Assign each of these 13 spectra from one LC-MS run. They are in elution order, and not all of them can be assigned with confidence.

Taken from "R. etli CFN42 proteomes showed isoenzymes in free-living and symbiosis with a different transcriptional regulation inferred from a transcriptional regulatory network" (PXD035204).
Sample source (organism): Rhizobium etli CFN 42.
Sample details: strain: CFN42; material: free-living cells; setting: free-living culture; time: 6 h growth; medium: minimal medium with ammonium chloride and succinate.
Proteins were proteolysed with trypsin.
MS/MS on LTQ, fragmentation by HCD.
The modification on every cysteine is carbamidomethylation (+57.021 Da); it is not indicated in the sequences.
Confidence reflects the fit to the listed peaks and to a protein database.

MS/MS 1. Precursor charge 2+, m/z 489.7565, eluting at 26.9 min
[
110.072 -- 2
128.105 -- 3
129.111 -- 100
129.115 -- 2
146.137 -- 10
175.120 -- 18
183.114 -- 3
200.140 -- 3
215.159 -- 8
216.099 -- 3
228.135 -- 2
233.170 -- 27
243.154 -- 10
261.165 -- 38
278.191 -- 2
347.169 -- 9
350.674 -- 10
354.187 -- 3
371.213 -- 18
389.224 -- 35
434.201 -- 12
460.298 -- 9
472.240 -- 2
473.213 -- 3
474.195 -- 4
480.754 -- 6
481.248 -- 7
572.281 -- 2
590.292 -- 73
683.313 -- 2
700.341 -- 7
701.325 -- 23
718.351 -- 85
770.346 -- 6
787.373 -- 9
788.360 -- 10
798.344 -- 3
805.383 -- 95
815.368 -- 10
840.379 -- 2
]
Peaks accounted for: no assignments
Match: unknown
Precursor neutral mass: 977.498 Da

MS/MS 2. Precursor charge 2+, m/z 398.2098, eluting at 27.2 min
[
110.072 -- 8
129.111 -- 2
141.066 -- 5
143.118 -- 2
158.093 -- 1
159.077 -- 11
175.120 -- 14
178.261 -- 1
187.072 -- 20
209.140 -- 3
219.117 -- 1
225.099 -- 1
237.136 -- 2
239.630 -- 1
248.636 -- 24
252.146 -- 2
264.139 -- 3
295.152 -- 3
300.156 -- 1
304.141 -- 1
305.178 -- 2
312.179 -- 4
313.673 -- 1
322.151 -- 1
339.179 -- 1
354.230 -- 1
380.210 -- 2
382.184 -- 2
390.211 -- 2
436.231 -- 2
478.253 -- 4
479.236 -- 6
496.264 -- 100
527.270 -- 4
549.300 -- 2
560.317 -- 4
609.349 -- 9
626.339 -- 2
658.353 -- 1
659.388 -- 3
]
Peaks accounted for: y1 +R at 175.120, y2 +H at 312.179, y4 +PS at 496.264, y4^2 at 248.636, y5 +I at 609.349, y5^2 at 305.178, b2 +GE at 187.072, b3 +I at 300.156, y1-NH3 at 158.093, y2-NH3 at 295.152, y3-NH3 at 382.184, y4-H2O at 478.253, y4-NH3 at 479.236, y4-H2O^2 at 239.630, a2 at 159.077, SH internal at 225.099, PSH-H2O internal at 304.141, PSH internal at 322.151, imm. H at 110.072
Match: GEIPSHR (55%)
Precursor neutral mass: 794.405 Da

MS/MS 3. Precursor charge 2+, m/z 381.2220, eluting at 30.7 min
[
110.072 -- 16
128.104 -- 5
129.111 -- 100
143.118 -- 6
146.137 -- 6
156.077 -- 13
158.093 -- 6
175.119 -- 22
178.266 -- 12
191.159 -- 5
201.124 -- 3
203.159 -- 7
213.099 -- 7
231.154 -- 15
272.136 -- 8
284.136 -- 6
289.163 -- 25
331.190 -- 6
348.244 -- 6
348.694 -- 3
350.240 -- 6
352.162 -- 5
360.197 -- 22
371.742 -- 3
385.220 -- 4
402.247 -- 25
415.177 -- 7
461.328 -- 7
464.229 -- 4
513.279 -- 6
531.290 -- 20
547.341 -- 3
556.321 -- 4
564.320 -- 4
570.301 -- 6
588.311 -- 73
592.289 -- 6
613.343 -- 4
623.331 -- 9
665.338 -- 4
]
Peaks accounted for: no assignments
Match: not identified
Precursor neutral mass: 760.429 Da

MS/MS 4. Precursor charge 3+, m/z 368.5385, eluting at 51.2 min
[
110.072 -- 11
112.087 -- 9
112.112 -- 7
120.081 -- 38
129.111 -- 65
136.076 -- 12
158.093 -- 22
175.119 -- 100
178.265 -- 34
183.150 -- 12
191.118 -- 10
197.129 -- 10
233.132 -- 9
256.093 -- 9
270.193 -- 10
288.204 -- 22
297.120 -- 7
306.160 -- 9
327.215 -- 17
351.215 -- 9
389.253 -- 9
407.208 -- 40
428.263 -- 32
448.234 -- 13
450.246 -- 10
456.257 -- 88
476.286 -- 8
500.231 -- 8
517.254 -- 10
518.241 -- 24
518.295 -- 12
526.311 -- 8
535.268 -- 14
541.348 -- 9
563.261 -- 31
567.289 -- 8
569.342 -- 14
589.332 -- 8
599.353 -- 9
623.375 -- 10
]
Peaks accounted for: y1 +R at 175.119, y2 +M at 306.160, y3 +T at 407.208, y4 +Q at 535.268, b2 +RL at 270.193, b3 +G at 327.215, b4 +E at 456.257, b5 +L at 569.342, y1-NH3 at 158.093, y4-H2O at 517.254, y4-NH3 at 518.241, a4 at 428.263, a5 at 541.348, imm. R-NH3 at 112.087
Match: RLGELQTMR (99%)
Chemical formula: C45H82N16O14S; From protein: ABC transporter, ATP-binding protein (RHE_CH04031, Q2K311); Precursor neutral mass: 1102.594 Da

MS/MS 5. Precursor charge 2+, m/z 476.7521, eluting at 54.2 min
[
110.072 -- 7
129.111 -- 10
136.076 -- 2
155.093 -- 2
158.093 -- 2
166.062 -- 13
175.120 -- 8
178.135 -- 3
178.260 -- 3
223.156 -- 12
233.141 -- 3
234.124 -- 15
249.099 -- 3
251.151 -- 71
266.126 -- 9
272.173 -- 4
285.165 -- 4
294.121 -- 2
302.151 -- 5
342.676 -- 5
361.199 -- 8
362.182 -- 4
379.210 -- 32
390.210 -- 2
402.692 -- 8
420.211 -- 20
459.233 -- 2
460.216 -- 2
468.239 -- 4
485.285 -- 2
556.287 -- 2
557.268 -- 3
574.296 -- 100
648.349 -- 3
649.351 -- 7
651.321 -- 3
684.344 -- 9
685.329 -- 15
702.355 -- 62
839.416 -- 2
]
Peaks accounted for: y1 +R at 175.120, y2 +P at 272.173, y6 at 574.296, y7 +Q at 702.355, y8 +H at 839.416, y8^2 at 420.211, b2 +LH at 251.151, b3 +Q at 379.210, y1-NH3 at 158.093, y6-H2O at 556.287, y6-NH3 at 557.268, y7-H2O at 684.344, y7-NH3 at 685.329, y7-H2O^2 at 342.676, b2-H2O at 233.141, b3-H2O at 361.199, b3-NH3 at 362.182, a2 at 223.156, precursor-NH3^2 at 468.239, HQ internal at 266.126, imm. H at 110.072
Match: LHQGGTSPR (60%); HLQGGTSPR (15%)
The peaks leave doubt about the order of one residue pair.
Precursor neutral mass: 951.490 Da

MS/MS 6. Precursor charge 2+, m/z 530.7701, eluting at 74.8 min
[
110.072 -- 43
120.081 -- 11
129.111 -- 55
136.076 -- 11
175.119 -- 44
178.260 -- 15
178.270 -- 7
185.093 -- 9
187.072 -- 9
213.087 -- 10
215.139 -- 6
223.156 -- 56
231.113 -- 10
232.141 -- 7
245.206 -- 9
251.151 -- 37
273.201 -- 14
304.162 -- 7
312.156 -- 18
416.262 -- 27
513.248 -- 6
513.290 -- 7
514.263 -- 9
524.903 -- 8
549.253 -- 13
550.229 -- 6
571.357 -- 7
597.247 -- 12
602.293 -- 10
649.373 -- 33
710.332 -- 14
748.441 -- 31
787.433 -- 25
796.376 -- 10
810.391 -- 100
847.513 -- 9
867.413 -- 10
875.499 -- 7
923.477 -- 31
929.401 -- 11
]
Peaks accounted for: y1 +R at 175.119, y7 at 810.391, y8 +I at 923.477, b2 +HI at 251.151, a2 at 223.156, imm. H at 110.072, imm. F at 120.081
Match: HIGWSSAFR (55%)
Precursor neutral mass: 1059.526 Da

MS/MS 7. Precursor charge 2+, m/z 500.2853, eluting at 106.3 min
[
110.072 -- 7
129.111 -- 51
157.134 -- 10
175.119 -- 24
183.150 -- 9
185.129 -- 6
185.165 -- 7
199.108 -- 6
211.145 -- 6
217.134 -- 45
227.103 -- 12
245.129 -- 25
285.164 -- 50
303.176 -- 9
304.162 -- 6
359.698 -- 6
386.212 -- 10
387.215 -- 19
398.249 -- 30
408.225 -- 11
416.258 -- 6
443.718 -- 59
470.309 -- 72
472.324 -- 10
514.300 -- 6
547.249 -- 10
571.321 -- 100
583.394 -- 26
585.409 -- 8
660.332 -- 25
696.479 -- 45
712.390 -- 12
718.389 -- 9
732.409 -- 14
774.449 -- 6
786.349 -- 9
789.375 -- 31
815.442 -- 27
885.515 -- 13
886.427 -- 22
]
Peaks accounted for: y1 +R at 175.119, y5 at 571.321, y6 +F at 718.389, y6^2 at 359.698, y7 +P at 815.442, y7^2 at 408.225, b2 +LA at 185.129, a2 at 157.134
Match: LAPFPIADR (75%)
Precursor neutral mass: 998.556 Da

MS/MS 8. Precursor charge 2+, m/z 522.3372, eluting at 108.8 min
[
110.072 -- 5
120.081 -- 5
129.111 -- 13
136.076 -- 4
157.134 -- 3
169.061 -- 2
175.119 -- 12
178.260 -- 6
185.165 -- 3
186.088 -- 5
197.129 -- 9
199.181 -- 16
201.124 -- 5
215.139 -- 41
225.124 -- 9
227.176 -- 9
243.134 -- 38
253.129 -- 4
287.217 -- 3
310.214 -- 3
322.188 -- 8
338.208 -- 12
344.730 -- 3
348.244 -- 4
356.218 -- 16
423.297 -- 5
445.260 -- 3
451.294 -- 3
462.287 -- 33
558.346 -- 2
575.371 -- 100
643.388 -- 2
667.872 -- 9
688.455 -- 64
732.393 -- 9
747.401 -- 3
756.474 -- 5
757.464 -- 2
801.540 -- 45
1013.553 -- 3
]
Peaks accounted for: no assignments
Match: no peptide assigned
Precursor neutral mass: 1042.660 Da

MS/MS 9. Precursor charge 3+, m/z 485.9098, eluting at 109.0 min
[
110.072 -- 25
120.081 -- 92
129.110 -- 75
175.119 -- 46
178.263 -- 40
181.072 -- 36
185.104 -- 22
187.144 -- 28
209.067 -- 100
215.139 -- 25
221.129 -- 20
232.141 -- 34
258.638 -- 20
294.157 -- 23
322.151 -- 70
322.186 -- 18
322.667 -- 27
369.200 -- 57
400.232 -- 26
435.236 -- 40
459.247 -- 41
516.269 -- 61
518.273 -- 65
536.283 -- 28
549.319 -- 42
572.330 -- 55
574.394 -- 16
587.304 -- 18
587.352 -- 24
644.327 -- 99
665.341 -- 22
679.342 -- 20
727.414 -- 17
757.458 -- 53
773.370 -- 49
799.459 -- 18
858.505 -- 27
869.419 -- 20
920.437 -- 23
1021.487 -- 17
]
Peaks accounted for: y1 +R at 175.119, y3 +M(ox)I at 435.236, y5 +MV at 665.341, b6 at 644.327, b6^2 at 322.667, b9 +M(ox)MV at 1021.487, b7-H2O at 773.370
Match: DRTISAM(ox)MVM(ox)IR (30%)
Precursor neutral mass: 1454.708 Da

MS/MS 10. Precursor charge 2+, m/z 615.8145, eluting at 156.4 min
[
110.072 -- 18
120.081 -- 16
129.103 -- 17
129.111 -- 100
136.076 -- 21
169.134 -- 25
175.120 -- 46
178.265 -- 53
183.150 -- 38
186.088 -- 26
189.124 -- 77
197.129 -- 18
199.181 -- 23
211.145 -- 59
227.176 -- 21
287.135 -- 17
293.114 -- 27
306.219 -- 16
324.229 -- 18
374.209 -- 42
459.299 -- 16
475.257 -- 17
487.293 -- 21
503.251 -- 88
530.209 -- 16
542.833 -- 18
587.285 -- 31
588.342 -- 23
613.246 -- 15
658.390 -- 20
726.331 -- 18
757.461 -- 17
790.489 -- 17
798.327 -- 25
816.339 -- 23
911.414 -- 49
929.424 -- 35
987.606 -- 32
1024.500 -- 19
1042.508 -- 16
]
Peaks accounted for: y2 +IG at 189.124, b2 +GQ at 186.088, b3 +T at 287.135, b8 at 816.339, b9 +L at 929.424, b10 +L at 1042.508, b6-NH3 at 613.246, b8-H2O at 798.327, b9-H2O at 911.414, b10-H2O at 1024.500
Match: GQTLDDDALLIG (85%)
Chemical formula: C52H87N13O21; From protein: ABC transporter, ATP-binding protein (RHE_CH03927, Q2K3B4); Precursor neutral mass: 1229.614 Da

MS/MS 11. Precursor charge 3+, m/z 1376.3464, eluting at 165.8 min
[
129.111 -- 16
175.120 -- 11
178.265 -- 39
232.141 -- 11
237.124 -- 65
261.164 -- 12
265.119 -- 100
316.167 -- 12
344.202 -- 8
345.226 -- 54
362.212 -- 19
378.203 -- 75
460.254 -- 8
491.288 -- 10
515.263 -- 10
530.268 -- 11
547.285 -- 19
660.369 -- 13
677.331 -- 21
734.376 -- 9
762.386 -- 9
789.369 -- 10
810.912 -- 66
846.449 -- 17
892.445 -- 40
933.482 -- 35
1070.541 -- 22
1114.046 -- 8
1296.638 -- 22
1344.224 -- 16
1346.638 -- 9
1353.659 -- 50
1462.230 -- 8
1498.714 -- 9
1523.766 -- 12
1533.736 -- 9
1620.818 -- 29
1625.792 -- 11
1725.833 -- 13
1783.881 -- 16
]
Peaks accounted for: no assignments
Match: unknown
Precursor neutral mass: 4126.017 Da

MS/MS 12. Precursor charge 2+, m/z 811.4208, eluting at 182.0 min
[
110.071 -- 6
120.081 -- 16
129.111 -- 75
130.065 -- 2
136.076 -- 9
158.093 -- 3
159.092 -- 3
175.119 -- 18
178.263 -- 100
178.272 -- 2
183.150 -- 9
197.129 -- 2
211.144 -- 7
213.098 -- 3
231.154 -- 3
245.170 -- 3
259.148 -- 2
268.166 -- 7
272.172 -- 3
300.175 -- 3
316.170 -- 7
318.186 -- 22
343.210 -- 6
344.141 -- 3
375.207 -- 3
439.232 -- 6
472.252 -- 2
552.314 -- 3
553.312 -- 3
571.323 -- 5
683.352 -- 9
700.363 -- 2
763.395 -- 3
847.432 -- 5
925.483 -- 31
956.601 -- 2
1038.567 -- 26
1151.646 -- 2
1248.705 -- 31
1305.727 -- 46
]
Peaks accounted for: no assignments
Match: unidentified
Precursor neutral mass: 1620.827 Da

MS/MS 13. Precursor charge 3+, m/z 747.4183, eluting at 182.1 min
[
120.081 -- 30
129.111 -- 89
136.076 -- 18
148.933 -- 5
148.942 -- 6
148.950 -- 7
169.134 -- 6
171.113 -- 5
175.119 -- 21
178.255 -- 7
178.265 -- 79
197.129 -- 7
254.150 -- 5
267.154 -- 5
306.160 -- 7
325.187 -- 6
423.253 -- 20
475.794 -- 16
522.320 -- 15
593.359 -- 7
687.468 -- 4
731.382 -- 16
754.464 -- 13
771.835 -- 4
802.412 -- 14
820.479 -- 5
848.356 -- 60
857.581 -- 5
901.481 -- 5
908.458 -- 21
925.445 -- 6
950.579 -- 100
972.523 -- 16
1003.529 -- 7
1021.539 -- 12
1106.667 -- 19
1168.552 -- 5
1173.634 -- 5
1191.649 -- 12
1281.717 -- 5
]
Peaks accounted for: no assignments
Match: no reliable match
Precursor neutral mass: 2239.233 Da